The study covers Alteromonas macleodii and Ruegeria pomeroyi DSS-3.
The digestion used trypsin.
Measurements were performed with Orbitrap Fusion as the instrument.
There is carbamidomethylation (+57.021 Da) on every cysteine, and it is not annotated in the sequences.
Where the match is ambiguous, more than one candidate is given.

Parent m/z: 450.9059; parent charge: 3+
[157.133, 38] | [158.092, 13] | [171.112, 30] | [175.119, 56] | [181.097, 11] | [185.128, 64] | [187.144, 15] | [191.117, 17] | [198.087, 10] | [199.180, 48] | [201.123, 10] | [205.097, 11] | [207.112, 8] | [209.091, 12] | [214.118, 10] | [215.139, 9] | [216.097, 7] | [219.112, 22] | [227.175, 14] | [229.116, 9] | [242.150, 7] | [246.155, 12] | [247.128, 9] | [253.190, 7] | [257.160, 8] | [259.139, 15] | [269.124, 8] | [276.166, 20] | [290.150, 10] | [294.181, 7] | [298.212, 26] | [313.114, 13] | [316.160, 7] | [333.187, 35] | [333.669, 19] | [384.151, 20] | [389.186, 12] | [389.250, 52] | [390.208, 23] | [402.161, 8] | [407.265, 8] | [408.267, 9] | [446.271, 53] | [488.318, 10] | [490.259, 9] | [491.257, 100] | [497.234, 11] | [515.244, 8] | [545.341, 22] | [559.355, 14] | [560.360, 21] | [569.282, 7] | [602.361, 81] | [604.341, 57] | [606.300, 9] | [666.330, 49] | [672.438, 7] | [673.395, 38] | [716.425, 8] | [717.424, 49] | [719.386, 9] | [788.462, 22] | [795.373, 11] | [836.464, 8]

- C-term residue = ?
  Arginine, written R.

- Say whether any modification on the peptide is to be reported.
  No, there is none to report.

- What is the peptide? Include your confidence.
  LDGGTAYAGGVITR
Confidence in the match: 0.99
Other candidates: none close

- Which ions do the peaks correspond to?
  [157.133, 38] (?) | [158.092, 13] (y1-NH3+) | [171.112, 30] (?) | [175.119, 56] (y1+) | [181.097, 11] (?) | [185.128, 64] (?) | [187.144, 15] (?) | [191.117, 17] (?) | [198.087, 10] (internal-GGT-H2O) | [199.180, 48] (?) | [201.123, 10] (a2+) | [205.097, 11] (?) | [207.112, 8] (?) | [209.091, 12] (?) | [214.118, 10] (internal-GGV) | [215.139, 9] (?) | [216.097, 7] (internal-GGT) | [219.112, 22] (?) | [227.175, 14] (?) | [229.116, 9] (b2+) | [242.150, 7] (?) | [246.155, 12] (?) | [247.128, 9] (?) | [253.190, 7] (?) | [257.160, 8] (?) | [259.139, 15] (y2-NH3+) | [269.124, 8] (?) | [276.166, 20] (y2+) | [290.150, 10] (?) | [294.181, 7] (?) | [298.212, 26] (?) | [313.114, 13] (?) | [316.160, 7] (?) | [333.187, 35] (?) | [333.669, 19] (?) | [384.151, 20] (?) | [389.186, 12] (?) | [389.250, 52] (y3+) | [390.208, 23] (?) | [402.161, 8] (?) | [407.265, 8] (?) | [408.267, 9] (?) | [446.271, 53] (?) | [488.318, 10] (y4+) | [490.259, 9] (?) | [491.257, 100] (?) | [497.234, 11] (b6-H2O+) | [515.244, 8] (b6+) | [545.341, 22] (y5+) | [559.355, 14] (?) | [560.360, 21] (?) | [569.282, 7] (?) | [602.361, 81] (y6+) | [604.341, 57] (?) | [606.300, 9] (?) | [666.330, 49] (?) | [672.438, 7] (?) | [673.395, 38] (y7+) | [716.425, 8] (?) | [717.424, 49] (?) | [719.386, 9] (?) | [788.462, 22] (?) | [795.373, 11] (?) | [836.464, 8] (y8+)
Likely interfering peptide: EPLIISAR (2+, m/z 449.77): y2+ 246.155, y3+ 333.187, y4+ 446.271, y5+ 559.355, y6+ 672.438